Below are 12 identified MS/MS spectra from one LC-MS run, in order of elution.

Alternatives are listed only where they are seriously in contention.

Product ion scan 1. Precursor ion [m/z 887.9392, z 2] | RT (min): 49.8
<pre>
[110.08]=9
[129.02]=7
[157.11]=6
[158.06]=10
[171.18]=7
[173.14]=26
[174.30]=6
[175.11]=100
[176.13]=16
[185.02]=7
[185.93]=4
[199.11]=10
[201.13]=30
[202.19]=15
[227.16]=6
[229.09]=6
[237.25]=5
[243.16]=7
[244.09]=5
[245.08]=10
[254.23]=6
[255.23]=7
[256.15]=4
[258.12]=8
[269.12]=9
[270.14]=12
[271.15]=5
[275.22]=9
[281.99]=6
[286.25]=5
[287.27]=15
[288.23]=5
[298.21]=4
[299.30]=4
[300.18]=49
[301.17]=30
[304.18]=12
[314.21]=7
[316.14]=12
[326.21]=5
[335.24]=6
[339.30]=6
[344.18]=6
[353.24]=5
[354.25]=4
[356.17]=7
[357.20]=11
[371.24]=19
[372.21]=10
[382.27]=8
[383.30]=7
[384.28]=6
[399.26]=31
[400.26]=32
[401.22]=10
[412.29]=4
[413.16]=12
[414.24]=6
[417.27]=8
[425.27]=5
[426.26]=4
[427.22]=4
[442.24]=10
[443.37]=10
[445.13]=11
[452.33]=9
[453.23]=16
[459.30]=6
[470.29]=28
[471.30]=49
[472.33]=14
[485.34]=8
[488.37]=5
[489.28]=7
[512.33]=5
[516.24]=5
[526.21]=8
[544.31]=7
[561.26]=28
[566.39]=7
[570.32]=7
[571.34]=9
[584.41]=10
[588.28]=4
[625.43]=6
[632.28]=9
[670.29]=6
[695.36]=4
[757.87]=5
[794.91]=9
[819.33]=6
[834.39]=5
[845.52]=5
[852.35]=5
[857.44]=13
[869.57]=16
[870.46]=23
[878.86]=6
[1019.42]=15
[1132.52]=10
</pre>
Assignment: SIDEVVIGQSDAPESTK (prob. 90%)
Chemical formula: C74H123N19O31
Bond coverage: 9 of 16
Measured neutral mass: 1773.864 Da
Marked peaks: 173.14 -> a2 | 201.13 -> b2 | 298.21 -> b3-H2O | 316.14 -> b3 | 335.24 -> y3 | 417.27 -> a4 | 445.13 -> b4 | 516.24 -> a5 | 526.21 -> b5-H2O | 561.26 -> y5 | 625.43 -> b6-H2O | 632.28 -> y6 | 834.39 -> y8 | 1019.42 -> y10 | 1132.52 -> y11

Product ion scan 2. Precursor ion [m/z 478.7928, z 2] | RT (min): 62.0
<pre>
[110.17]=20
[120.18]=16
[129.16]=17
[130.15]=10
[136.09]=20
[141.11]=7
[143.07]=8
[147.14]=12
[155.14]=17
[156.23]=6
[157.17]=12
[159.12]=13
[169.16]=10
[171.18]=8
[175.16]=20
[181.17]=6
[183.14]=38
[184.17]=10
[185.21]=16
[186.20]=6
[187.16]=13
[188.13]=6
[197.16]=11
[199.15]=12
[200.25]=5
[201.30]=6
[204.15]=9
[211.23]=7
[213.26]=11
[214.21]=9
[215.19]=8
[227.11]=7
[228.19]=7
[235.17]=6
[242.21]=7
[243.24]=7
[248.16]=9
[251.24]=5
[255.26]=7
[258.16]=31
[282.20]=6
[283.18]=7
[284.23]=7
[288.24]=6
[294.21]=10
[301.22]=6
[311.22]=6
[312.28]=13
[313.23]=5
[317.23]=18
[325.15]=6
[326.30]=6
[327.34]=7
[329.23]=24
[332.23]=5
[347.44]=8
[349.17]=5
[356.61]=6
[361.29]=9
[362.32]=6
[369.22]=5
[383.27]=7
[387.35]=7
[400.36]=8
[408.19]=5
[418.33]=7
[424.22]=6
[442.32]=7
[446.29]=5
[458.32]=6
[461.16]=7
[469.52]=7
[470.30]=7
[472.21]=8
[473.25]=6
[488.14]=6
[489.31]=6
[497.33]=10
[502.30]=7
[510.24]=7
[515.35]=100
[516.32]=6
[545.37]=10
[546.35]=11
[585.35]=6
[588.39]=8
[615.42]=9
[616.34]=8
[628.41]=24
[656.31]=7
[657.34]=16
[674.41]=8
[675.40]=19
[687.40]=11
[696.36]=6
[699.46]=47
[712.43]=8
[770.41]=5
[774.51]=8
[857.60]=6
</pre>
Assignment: SGIAIPTLGK (prob. 99%)
Chemical formula: C43H77N11O13
Bond coverage: 7 of 9
Taxon: Salmonella phage
Measured neutral mass: 955.571 Da
Marked peaks: 129.16 -> y1-H2O | 147.14 -> y1 | 187.16 -> y2-NH3 | 204.15 -> y2 | 258.16 -> b3 | 301.22 -> a4 | 311.22 -> b4-H2O | 317.23 -> y3 | 329.23 -> b4 | 418.33 -> y4 | 424.22 -> b5-H2O | 442.32 -> b5 | 497.33 -> y5-H2O | 515.35 -> y5 | 516.32 -> y5 13C | 628.41 -> y6 | 699.46 -> y7

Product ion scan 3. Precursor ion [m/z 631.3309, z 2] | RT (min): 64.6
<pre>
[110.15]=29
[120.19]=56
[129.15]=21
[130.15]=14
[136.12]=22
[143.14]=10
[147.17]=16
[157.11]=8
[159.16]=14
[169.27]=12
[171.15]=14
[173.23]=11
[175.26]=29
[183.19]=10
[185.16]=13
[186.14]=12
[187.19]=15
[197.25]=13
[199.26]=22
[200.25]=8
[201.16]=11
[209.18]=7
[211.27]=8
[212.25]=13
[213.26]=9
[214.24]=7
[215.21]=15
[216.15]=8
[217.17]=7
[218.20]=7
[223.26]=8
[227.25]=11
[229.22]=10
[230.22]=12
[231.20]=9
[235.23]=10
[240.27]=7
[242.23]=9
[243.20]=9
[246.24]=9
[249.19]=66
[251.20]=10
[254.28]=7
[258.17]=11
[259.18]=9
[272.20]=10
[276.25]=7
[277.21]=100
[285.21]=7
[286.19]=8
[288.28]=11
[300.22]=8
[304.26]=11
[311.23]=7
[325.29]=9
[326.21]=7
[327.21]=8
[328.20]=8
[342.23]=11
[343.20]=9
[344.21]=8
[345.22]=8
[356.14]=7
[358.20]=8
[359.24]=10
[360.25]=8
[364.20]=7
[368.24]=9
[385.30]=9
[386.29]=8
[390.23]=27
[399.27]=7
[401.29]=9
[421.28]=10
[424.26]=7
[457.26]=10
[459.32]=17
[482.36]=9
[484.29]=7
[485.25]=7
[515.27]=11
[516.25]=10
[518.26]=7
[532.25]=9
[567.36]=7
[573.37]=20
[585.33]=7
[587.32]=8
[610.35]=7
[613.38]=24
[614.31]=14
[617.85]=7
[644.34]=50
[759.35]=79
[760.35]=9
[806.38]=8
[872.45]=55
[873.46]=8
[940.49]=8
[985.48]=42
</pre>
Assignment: FELLDANGNLR (prob. 99%)
Chemical formula: C55H88N16O18
Bond coverage: 8 of 10
Measured neutral mass: 1260.647 Da
Marked peaks: 157.11 -> y1-H2O | 175.26 -> y1 | 249.19 -> a2 | 277.21 -> b2 | 288.28 -> y2 | 390.23 -> b3 | 459.32 -> y4 | 485.25 -> b4-H2O | 573.37 -> y5 | 644.34 -> y6 | 759.35 -> y7 | 760.35 -> y7 13C | 872.45 -> y8 | 873.46 -> y8 13C | 985.48 -> y9

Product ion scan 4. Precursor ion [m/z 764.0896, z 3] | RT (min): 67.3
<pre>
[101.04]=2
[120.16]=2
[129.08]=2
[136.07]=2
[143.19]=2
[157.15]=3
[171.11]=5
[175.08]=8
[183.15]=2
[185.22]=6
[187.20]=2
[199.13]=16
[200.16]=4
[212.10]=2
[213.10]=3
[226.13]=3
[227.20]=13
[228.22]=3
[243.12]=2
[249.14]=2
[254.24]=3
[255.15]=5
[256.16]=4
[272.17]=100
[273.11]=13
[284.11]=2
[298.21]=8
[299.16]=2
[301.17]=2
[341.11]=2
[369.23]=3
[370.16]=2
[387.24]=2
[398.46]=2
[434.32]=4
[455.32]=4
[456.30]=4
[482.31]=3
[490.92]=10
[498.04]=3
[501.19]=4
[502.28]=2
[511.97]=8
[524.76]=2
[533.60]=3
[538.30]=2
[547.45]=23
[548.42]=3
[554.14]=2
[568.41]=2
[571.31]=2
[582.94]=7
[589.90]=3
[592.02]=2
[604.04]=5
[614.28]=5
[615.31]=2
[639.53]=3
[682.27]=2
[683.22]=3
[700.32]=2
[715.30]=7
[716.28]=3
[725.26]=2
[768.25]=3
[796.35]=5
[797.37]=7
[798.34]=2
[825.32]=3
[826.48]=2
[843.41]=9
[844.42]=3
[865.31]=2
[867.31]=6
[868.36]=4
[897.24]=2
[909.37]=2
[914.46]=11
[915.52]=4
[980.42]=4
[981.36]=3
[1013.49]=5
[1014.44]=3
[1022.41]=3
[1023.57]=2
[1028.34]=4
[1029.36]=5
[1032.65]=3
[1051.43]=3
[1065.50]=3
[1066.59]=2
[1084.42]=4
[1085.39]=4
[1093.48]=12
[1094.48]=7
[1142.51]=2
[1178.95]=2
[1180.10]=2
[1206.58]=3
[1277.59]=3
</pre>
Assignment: LLAIDRDPQAIAVAQTINDPR (prob. 99%)
Chemical formula: C99H168N30O32
Bond coverage: 14 of 20
Measured neutral mass: 2289.247 Da
Marked peaks: 175.08 -> y1 | 199.13 -> a2 | 227.20 -> b2 | 255.15 -> y2-NH3 | 272.17 -> y2 | 298.21 -> b3 | 387.24 -> y3 | 501.19 -> y4 | 547.45 -> b10²⁺ | 614.28 -> y5 | 615.31 -> y5 13C | 639.53 -> b12²⁺ | 715.30 -> y6 | 716.28 -> y6 13C | 797.37 -> b7 | 798.34 -> b7 13C | 843.41 -> y7 | 844.42 -> y7 13C | 914.46 -> y8 | 915.52 -> y8 13C | 1013.49 -> y9 | 1014.44 -> y9 13C | 1032.65 -> y19²⁺ | 1093.48 -> b10 | 1094.48 -> b10 13C | 1206.58 -> b11 | 1277.59 -> b12

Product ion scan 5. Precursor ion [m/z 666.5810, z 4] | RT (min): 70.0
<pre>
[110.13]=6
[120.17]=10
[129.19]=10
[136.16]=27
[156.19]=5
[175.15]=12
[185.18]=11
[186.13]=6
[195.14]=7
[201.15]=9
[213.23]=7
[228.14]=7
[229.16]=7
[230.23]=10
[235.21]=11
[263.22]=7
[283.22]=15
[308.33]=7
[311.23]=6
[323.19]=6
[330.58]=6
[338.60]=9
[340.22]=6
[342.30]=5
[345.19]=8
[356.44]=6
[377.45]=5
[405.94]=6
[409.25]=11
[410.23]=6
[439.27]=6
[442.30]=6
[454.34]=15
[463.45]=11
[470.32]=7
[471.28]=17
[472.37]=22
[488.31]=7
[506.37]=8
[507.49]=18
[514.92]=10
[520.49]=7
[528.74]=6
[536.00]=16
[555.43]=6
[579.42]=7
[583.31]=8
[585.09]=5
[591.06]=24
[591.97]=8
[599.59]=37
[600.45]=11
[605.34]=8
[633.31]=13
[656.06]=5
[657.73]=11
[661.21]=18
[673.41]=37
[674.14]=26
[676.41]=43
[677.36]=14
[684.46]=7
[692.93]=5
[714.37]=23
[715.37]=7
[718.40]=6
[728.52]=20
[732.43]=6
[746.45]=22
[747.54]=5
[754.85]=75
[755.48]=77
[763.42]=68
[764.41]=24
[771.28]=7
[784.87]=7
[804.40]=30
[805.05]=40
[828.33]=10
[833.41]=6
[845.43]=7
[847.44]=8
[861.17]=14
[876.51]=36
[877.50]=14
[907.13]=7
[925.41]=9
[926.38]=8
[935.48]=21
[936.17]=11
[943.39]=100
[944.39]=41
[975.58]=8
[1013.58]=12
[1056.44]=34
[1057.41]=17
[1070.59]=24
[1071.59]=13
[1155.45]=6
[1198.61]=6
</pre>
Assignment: ARNEQDGGDLVYFQGHISPGIYAR (prob. 99%)
Chemical formula: C117H175N35O37
Bond coverage: 18 of 23
Measured neutral mass: 2662.295 Da
Marked peaks: 110.13 -> immonium H | 120.17 -> immonium F | 136.16 -> immonium Y | 175.15 -> y1 | 342.30 -> b3 | 409.25 -> y3 | 471.28 -> b4 | 472.37 -> b9²⁺ | 507.49 -> y9²⁺ | 528.74 -> b10²⁺ | 536.00 -> y10²⁺ | 579.42 -> y5 | 673.41 -> y12²⁺ | 676.41 -> y6 | 677.36 -> y6 13C | 714.37 -> b6 | 715.37 -> b6 13C | 754.85 -> y13²⁺ | 763.42 -> y7 | 764.41 -> y7 13C | 771.28 -> b7 | 804.40 -> y14²⁺ | 828.33 -> b8 | 861.17 -> y15²⁺ | 876.51 -> y8 | 877.50 -> y8 13C | 925.41 -> b9-H2O | 943.39 -> b9 | 944.39 -> b9 13C | 975.58 -> y18²⁺ | 1013.58 -> y9 | 1056.44 -> b10 | 1057.41 -> b10 13C | 1070.59 -> y10 | 1155.45 -> b11 | 1198.61 -> y11

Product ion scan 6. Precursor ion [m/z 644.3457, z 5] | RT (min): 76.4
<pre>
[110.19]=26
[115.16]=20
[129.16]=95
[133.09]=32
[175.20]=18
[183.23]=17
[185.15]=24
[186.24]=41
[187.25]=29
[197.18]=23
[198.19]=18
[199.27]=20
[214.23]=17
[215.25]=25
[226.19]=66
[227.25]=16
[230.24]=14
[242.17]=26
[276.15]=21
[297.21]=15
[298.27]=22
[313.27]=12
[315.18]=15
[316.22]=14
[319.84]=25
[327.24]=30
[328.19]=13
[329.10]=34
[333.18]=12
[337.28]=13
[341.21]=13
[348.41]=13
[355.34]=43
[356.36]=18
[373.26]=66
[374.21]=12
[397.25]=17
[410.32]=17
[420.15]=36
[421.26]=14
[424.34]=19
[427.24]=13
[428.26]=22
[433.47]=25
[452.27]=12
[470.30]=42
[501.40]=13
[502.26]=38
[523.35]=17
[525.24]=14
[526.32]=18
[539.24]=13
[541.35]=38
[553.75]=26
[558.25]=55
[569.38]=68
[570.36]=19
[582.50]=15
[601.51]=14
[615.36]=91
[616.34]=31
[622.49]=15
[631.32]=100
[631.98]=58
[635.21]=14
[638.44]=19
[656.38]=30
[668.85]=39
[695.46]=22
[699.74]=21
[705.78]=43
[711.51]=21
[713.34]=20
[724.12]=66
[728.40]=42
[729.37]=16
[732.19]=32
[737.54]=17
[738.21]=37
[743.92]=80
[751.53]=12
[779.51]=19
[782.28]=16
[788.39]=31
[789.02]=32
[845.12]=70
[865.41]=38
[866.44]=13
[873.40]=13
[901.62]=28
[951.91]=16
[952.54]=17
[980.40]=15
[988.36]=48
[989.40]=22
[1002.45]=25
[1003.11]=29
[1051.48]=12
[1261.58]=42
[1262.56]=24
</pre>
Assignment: KIIDVSGC[Carbamidomethyl]DPQTTLLEGKPLADHLLEPTR selected as M+1 (prob. 90%)
Chemical formula: C140H234N38O46S
Bond coverage: 23 of 28
Measured neutral mass: 3216.692 Da (M+1 peak)
Marked peaks: 110.19 -> immonium H | 175.20 -> y1 | 214.23 -> a2 | 242.17 -> b2 | 276.15 -> y2 | 327.24 -> a3 | 337.28 -> b3-H2O | 355.34 -> b3 | 373.26 -> y3 | 374.21 -> y3 13C | 433.47 -> y7²⁺ | 452.27 -> b4-H2O | 470.30 -> b4 | 502.26 -> y4 | 526.32 -> y9²⁺ or y14³⁺ | 569.38 -> b5 | 570.36 -> b5 13C | 615.36 -> y5 | 616.34 -> y5 13C | 631.32 -> y11²⁺ | 656.38 -> b6 | 668.85 -> y18³⁺ | 695.46 -> y12²⁺ or b7-H2O | 713.34 -> b7 | 724.12 -> y13²⁺ | 728.40 -> y6 | 729.37 -> y6 13C | 743.92 -> y20³⁺ | 788.39 -> y14²⁺ | 845.12 -> y15²⁺ | 865.41 -> y7 | 866.44 -> y7 13C | 873.40 -> b8 | 901.62 -> y16²⁺ | 980.40 -> y8 | 988.36 -> b9 | 989.40 -> b9 13C | 1051.48 -> y9 | 1261.58 -> y11 | 1262.56 -> y11 13C

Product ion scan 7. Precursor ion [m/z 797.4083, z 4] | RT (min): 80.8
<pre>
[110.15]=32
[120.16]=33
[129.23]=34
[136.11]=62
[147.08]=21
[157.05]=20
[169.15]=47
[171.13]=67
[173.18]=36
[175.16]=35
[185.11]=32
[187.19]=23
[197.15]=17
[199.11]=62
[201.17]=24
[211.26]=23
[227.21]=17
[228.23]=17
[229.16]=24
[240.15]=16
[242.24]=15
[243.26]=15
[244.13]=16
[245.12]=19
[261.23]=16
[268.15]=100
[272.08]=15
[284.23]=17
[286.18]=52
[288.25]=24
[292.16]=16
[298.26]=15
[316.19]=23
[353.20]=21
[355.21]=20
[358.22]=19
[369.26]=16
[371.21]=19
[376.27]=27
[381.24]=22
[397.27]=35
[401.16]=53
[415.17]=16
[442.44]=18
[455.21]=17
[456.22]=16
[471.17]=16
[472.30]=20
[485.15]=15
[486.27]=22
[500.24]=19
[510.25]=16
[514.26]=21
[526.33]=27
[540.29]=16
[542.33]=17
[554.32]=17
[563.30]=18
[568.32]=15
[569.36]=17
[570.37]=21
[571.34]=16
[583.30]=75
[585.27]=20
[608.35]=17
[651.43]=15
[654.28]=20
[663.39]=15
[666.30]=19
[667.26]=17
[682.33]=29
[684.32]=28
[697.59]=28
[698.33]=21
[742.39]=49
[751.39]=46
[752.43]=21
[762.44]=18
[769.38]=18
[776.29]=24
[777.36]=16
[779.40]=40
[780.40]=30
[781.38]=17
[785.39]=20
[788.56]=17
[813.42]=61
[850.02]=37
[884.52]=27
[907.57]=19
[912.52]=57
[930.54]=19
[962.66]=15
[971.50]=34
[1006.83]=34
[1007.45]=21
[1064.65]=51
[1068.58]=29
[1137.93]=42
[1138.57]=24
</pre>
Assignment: VVSLPSTDIFDAQDEAYRESVLPAHVTAR (prob. 99%)
Chemical formula: C140H220N38O47
Bond coverage: 13 of 28
Measured neutral mass: 3185.604 Da
Marked peaks: 110.15 -> immonium H | 120.16 -> immonium F | 136.11 -> immonium Y | 157.05 -> y1-H2O | 171.13 -> a2 | 175.16 -> y1 | 199.11 -> b2 | 268.15 -> b3-H2O | 286.18 -> b3 | 292.16 -> y5²⁺ or b6²⁺ | 371.21 -> a4 | 381.24 -> b4-H2O | 583.30 -> y5 or b6 | 654.28 -> y6 | 684.32 -> b7 | 751.39 -> y7 | 752.43 -> y7 13C | 785.39 -> y14²⁺ | 850.02 -> y15²⁺ | 884.52 -> a9 | 907.57 -> y16²⁺ | 912.52 -> b9 | 971.50 -> y17²⁺ | 1006.83 -> y18²⁺ | 1064.65 -> y19²⁺ | 1137.93 -> y20²⁺

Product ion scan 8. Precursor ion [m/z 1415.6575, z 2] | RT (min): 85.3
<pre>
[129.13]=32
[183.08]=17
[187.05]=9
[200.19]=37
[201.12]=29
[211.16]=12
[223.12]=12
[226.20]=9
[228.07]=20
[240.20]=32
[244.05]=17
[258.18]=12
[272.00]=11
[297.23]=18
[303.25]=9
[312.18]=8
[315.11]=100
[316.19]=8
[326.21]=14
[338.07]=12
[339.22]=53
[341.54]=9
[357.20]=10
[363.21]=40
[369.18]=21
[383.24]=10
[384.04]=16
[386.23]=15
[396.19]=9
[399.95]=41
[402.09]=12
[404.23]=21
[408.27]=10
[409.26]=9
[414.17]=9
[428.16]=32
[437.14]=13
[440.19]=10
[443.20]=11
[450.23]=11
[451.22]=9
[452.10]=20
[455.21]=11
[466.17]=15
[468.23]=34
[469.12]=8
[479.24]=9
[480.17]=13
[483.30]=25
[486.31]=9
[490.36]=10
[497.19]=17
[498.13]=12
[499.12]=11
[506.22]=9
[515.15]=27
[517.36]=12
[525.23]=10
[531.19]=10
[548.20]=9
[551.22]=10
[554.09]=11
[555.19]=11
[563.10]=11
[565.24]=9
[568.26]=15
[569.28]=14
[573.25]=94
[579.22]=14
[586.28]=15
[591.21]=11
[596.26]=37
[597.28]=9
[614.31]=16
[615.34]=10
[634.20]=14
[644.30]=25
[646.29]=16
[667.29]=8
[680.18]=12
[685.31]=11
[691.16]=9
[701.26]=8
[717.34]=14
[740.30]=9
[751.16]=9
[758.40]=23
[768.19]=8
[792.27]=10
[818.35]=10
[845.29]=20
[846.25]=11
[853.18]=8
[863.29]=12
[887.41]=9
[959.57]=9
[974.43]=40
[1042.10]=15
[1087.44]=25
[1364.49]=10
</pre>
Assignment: AENISVAQYC[Carbamidomethyl]QMANYLSENAPLKES (prob. 99%)
Chemical formula: C120H188N32O43S2
Bond coverage: 13 of 24
Measured neutral mass: 2829.300 Da
Marked peaks: 183.08 -> b2-H2O | 315.11 -> b3 | 363.21 -> y3 | 428.16 -> b4 | 497.19 -> b5-H2O | 515.15 -> b5 | 573.25 -> y5 | 586.28 -> a6 | 596.26 -> b6-H2O | 614.31 -> b6 | 644.30 -> y6 | 667.29 -> b7-H2O | 685.31 -> b7 | 740.30 -> y7-H2O | 758.40 -> y7 | 887.41 -> y8 | 974.43 -> y9 | 1087.44 -> y10 | 1364.49 -> y12

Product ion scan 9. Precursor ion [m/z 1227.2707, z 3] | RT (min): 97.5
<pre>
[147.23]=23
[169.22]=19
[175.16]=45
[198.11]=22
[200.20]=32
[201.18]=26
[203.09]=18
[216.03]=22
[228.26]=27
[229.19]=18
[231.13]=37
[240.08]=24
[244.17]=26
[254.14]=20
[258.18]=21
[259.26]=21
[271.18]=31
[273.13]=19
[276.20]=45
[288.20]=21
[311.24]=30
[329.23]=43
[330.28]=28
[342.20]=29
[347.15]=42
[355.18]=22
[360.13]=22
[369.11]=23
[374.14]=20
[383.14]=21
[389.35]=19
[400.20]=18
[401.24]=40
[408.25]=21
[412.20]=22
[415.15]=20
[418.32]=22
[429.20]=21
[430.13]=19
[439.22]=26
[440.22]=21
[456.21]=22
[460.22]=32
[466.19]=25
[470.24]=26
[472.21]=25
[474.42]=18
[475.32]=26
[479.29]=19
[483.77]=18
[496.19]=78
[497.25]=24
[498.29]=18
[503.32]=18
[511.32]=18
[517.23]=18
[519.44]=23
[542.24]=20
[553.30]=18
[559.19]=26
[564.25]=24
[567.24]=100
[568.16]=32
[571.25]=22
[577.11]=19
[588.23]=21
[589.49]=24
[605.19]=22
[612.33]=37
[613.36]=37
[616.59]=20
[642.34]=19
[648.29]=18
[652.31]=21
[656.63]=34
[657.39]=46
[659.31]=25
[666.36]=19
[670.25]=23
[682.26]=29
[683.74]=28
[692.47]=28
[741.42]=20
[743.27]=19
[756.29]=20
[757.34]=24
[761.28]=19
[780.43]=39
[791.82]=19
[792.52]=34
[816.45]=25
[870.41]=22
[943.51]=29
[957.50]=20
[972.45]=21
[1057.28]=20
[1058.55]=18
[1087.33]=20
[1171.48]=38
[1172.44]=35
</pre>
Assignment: SSLINHAM[Oxidation]SGLNAAQAALNTVSNNINNYNVAGYTR (prob. 99%)
Chemical formula: C154H247N49O54S
Bond coverage: 14 of 34
Measured neutral mass: 3678.790 Da
Marked peaks: 175.16 -> y1 | 258.18 -> y2-H2O or b5²⁺ | 276.20 -> y2 | 288.20 -> b3 | 401.24 -> b4 | 439.22 -> y3 | 479.29 -> y4-NH3 or b9²⁺ | 496.19 -> y4 | 567.24 -> y5 | 568.16 -> y5 13C | 652.31 -> b6 | 666.36 -> y6 | 692.47 -> b14²⁺ | 780.43 -> y7 | 870.41 -> b8 | 943.51 -> y8 | 957.50 -> b9 or y17²⁺ | 1171.48 -> y10 | 1172.44 -> y10 13C

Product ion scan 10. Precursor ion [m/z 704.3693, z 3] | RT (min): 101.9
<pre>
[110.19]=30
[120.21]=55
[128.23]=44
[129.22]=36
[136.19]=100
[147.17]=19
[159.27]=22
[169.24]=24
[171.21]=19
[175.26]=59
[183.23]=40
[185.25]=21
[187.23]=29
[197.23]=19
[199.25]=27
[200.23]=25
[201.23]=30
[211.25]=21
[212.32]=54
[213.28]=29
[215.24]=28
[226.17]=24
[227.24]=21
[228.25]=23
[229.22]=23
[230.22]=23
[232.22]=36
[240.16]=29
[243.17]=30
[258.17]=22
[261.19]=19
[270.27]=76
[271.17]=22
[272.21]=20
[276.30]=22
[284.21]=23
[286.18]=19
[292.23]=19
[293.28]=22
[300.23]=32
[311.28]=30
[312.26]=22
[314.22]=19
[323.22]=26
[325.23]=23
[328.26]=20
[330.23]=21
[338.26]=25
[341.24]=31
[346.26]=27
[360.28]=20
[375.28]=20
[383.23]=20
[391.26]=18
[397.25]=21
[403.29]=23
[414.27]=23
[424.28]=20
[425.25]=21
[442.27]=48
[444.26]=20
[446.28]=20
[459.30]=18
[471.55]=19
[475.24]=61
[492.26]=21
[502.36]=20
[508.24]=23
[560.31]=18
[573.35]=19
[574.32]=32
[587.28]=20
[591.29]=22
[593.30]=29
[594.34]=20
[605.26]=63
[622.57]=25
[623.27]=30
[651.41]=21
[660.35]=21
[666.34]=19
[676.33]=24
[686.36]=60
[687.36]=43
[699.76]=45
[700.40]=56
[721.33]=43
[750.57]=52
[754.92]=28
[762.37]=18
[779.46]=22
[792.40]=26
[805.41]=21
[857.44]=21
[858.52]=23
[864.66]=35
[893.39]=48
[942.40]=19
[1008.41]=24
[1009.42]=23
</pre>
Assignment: QNIPVNLYYLTAFVGADGR (prob. 99%)
Chemical formula: C97H147N25O28
Bond coverage: 11 of 18
Measured neutral mass: 2110.086 Da
Marked peaks: 120.21 -> immonium F | 136.19 -> immonium Y | 175.26 -> y1 | 232.22 -> y2 | 243.17 -> b2 | 328.26 -> a3 | 475.24 -> y5 | 574.32 -> y6 | 660.35 -> b11²⁺ | 666.34 -> b6 | 721.33 -> y7 | 779.46 -> b7 | 792.40 -> y8 | 893.39 -> y9 | 942.40 -> b8

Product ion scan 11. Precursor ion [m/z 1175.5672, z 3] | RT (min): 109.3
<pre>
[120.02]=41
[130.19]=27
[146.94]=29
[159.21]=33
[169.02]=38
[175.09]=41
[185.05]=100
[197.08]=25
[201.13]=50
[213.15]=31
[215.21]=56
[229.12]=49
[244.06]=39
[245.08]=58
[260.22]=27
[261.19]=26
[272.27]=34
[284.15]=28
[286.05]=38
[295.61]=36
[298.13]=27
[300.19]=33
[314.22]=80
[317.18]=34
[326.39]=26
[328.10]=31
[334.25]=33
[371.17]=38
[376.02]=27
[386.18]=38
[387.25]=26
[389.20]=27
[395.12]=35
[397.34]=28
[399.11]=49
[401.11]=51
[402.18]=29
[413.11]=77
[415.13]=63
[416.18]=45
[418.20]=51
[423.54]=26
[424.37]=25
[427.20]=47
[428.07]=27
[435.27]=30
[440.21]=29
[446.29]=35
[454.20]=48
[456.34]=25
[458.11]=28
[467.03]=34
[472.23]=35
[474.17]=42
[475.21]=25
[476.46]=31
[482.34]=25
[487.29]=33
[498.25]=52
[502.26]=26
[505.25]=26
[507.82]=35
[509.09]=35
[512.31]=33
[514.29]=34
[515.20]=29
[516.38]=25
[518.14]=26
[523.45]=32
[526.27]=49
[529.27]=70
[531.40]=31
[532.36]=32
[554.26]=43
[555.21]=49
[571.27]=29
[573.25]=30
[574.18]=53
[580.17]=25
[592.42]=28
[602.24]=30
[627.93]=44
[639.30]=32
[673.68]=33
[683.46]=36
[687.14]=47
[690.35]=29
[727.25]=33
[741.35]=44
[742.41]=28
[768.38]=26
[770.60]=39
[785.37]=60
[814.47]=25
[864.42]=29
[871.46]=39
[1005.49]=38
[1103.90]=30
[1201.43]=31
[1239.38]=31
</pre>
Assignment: LAEVTGFAC[Carbamidomethyl]VPAEDLIEATSDC[Carbamidomethyl]GAYVMVHSALK (prob. 90%)
Chemical formula: C153H242N38O51S3
Bond coverage: 10 of 32
Measured neutral mass: 3523.680 Da
Marked peaks: 120.02 -> immonium F | 146.94 -> y1 | 185.05 -> b2 | 260.22 -> y2 | 413.11 -> b4 | 418.20 -> y4 | 514.29 -> b5 | 555.21 -> y5 | 571.27 -> b6 | 690.35 -> a7 | 768.38 -> y7-NH3 | 770.60 -> y21³⁺ | 785.37 -> y7 | 1239.38 -> b24²⁺ or y23²⁺

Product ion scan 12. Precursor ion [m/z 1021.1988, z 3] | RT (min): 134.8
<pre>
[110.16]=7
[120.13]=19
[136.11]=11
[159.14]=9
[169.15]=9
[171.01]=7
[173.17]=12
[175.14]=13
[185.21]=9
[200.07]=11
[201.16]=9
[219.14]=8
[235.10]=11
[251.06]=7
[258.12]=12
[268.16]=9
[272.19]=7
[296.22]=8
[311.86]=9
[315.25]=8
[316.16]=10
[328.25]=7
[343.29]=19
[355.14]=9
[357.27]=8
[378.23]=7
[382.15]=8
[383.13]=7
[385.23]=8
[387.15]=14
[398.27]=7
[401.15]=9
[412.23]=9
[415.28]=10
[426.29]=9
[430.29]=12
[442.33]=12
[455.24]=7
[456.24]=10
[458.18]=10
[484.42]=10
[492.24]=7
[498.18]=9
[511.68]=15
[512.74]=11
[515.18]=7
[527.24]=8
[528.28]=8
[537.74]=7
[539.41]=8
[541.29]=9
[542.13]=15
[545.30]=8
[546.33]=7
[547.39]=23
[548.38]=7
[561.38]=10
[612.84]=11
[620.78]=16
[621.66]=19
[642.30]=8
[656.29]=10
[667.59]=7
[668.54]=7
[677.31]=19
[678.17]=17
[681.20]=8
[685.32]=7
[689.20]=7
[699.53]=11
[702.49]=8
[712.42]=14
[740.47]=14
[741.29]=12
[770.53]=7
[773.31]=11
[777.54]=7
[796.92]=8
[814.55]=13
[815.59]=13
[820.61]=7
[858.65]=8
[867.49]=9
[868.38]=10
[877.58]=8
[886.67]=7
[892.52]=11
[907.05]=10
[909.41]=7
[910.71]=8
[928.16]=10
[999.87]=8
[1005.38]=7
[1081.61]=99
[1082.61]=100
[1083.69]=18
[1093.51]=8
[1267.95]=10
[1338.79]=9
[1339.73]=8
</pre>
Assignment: SM[Oxidation]M[Oxidation]PDSNNIAFLSGLIASVPGISALISAPR (prob. 90%)
Chemical formula: C133H221N35O43S2
Bond coverage: 12 of 29
Measured neutral mass: 3060.575 Da
Marked peaks: 120.13 -> immonium F | 175.14 -> y1 | 235.10 -> b2 | 272.19 -> y2 | 343.29 -> y3 | 382.15 -> b3 | 412.23 -> y4-H2O | 430.29 -> y4 | 681.20 -> b6 | 796.92 -> b15-H2O²⁺ | 814.55 -> y8 | 909.41 -> b8 | 1005.38 -> b9-NH3 | 1081.61 -> y11 | 1093.51 -> b10 | 1338.79 -> y14 | 1339.73 -> y14 13C

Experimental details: Origin (species): Salmonella phage SPN3US. The sample: material: cells; medium: M9CA medium with glucose. Proteins were proteolysed with trypsin. MS/MS acquired on Orbitrap Fusion Lumos. The fragment scans are low resolution (about ±0.5 m/z).